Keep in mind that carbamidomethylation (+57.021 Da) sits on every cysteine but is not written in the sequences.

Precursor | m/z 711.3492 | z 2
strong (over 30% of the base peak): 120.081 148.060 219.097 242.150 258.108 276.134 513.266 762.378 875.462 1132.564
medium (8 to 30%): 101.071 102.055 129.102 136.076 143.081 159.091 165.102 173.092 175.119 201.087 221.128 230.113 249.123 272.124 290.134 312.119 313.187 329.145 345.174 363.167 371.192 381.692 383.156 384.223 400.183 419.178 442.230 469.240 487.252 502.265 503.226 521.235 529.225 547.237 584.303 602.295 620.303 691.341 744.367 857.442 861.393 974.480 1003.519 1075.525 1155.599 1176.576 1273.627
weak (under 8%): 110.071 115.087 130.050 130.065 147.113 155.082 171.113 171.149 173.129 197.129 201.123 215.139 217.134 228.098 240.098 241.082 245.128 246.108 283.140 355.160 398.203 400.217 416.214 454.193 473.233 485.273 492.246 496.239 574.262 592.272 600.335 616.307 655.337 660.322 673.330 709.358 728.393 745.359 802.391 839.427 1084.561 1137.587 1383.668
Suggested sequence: FQSSAVAALQEAAE
Assignment confidence: firm
Mods: none; Elemental formula: C61H96N16O23; Theoretical neutral mass: 1420.6834 Da; Precursor mass error: +0.3 ppm; Intensity explained: 67%; Cleavages seen: 11 of 13; Measured neutral mass: 1420.684 Da; Stretches of unproven order: F1-Q2, S4-A5
Explained peaks: y1 148.060; y2 219.097; y3 290.134; y4 419.178; y5 547.237; y6 660.322; y8 802.391; b2 276.134; b3 363.167; b5 521.235; b6 620.303; b7 691.341; b8 762.378; b9 875.462; b10 1003.519; b11 1132.564; y1-H2O 130.050; y2-H2O 201.087; y3-H2O 272.124; y5-H2O 529.225; b5-H2O 503.226; b6-H2O 602.295; b7-H2O 673.330; b8-H2O 744.367; int AA-CO 115.087; int AA 143.081; int AV 171.113; int SSA-H2O 228.098; int QE-CO 230.113; int QE-H2O 240.098; int LQ 242.150; int SSA 246.108; int QE 258.108; int ALQ 313.187; int QEA 329.145; int SSAV 345.174; int LQE 371.192; int AALQ 384.223; int QEAA 400.183; int ALQE 442.230; immonium Q 101.071; immonium E 102.055; immonium F 120.081

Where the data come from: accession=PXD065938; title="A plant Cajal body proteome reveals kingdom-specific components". This sample is of Nicotiana benthamiana origin. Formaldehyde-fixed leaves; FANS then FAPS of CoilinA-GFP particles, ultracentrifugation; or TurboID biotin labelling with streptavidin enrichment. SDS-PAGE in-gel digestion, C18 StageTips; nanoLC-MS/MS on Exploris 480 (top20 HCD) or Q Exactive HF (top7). Experimental condition: material: leaf nuclear fractions and isolated Cajal bodies; extract: fluorescence-activated sorted nuclei and particles, crosslink reversed; method: label-free, Orbitrap Exploris 480, top20 HCD; pooled peak list. Peptides were produced with trypsin as the protease. Peaks come from MaxQuant's processed lists, in which most multiply charged fragments are given as 1+.